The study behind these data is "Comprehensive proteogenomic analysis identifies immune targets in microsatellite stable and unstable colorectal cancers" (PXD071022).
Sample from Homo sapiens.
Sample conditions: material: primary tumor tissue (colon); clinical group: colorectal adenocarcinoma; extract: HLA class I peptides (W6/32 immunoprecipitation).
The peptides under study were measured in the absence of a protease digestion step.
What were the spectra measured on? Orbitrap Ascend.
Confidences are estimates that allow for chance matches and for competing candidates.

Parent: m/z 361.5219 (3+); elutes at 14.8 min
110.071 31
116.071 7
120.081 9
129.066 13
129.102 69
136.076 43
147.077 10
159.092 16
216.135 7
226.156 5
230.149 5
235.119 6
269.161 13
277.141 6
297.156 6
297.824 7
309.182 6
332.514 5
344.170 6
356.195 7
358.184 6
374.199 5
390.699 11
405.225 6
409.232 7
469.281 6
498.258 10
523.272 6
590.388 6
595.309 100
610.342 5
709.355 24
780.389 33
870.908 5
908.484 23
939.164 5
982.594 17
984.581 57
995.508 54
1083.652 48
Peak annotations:
498.258,y3 +HRW
595.309,y4 +P
709.355,y5 +N
780.389,y6 +A
390.699,y6++
908.484,y7 +K
995.508,y8 +S
374.199,b4
344.170,y2-NH3
356.195,b4-H2O
147.077,a2
216.135,int(SK)
235.119,int(PH)
110.071,imm(H)
159.092,imm(W)
Hits: {"SSKANPHRW": 0.99}
Calculated monoisotopic mass: 1081.5417 Da | Precursor error: +2.0 ppm | Matched intensity: 48% | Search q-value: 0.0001 | Protein match: Ubiquinol-cytochrome c reductase complex assembly factor 4 (UQCC4, Q4G0I0) | Measured neutral mass: 1081.544 Da | Residues the ladder does not order: H7-W9